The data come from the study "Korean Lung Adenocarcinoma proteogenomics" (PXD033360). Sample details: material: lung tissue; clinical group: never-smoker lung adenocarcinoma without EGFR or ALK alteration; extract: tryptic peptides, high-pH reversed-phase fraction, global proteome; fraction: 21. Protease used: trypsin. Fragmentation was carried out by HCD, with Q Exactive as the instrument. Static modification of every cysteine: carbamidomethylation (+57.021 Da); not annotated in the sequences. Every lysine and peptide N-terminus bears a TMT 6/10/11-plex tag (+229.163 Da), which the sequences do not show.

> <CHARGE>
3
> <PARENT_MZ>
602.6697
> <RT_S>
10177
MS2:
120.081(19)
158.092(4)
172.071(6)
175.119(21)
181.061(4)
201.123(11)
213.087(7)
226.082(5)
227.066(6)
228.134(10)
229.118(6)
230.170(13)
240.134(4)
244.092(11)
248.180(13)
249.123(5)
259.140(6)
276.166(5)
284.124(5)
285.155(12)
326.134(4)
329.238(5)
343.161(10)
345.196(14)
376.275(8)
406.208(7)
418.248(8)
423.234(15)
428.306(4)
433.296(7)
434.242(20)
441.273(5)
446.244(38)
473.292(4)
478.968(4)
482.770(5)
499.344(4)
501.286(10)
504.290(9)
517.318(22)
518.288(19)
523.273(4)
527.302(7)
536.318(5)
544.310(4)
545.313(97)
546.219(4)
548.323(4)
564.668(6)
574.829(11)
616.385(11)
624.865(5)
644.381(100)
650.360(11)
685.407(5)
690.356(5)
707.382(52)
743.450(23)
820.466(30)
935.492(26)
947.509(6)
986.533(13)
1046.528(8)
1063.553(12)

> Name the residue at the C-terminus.
Arginine (R).

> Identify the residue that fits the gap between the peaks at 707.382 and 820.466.
Taking the difference yields 113.084, in agreement with leucine or isoleucine (L/I), residue mass 113.084.

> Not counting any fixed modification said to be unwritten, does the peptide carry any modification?
No modifications to list.

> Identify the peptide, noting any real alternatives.
DTVVVQDLGNIFTR (confidence 99%)

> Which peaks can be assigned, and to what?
[(175.119, "y(1) +R"), (276.166, "y(2) +T"), (423.234, "y(3) +F"), (536.318, "y(4) +I"), (650.360, "y(5) +N"), (707.382, "y(6) +G"), (820.466, "y(7) +L"), (935.492, "y(8) +D"), (1063.553, "y(9) +Q"), (345.196, "b(1) +D"), (446.244, "b(2) +T"), (545.313, "b(3) +V"), (644.381, "b(4) +V"), (743.450, "b(5) +V"), (986.533, "b(7) +QD"), (158.092, "y(1)-NH3"), (259.140, "y(2)-NH3"), (406.208, "y(3)-NH3"), (690.356, "y(6)-NH3"), (1046.528, "y(9)-NH3"), (523.273, "y(9)-H2O^2"), (527.302, "b(3)-H2O"), (418.248, "a(2)"), (517.318, "a(3)"), (616.385, "a(4)"), (172.071, "int(GN)"), (201.123, "int(TV)"), (228.134, "int(VQ)"), (229.118, "int(DL)"), (244.092, "int(QD)"), (249.123, "int(FT)"), (285.155, "int(LGN)"), (343.161, "int(VQD)"), (120.081, "immonium F"), (230.170, "tag ion")]

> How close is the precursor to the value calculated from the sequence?
By calculation the m/z is 602.6701, which means an error of -0.7 ppm.

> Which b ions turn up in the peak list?
b1, b2, b3, b4, b5 and b7.

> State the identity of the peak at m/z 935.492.
That's y(8) at m/z 935.492, in other words the last 8 residues (DLGNIFTR), charge 1+.

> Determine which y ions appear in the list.
y1, y2, y3, y4, y5, y6, y7, y8 and y9.